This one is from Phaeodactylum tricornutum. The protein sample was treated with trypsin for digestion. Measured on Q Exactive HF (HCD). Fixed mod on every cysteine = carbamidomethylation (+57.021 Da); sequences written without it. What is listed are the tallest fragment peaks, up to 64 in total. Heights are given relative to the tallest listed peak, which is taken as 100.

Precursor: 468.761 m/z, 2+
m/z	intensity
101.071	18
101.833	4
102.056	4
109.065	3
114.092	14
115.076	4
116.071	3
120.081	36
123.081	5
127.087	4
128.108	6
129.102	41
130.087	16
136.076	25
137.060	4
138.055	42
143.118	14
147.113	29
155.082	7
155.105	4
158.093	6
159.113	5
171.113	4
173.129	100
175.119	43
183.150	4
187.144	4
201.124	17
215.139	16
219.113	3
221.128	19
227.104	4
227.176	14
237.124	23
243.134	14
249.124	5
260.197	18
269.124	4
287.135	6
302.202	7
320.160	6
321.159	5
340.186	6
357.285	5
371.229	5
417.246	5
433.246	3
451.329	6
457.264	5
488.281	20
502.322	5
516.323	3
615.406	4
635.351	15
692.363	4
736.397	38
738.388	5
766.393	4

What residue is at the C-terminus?
Arginine [R].

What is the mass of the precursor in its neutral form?
935.507 Da, which is the difference m/z − 1.00728 multiplied by 2.

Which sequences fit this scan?
1. TVTFALER (secure)

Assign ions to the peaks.
  175.119 y(1)
  417.246 y(3)
  488.281 y(4)
  635.351 y(5)
  736.397 y(6)
  201.124 b(2)
  158.093 y(1)-NH3
  287.135 y(2)-NH3
  173.129 a(2)
  320.160 internal TFA
  433.246 internal TFAL
  102.056 imm E
  120.081 imm F

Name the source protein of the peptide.
SET domain-containing protein (PHATRDRAFT_40329, B7GB49), residues 256 to 263.

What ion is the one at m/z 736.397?
Ion y(6) is the peak at m/z 736.397: the last 6 residues (TFALER), charge 1+.

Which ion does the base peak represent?
Peak m/z 173.129 -> a(2): the first 2 residues (TV), charge 1+, minus CO.

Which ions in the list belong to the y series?
y1, y3, y4, y5 and y6.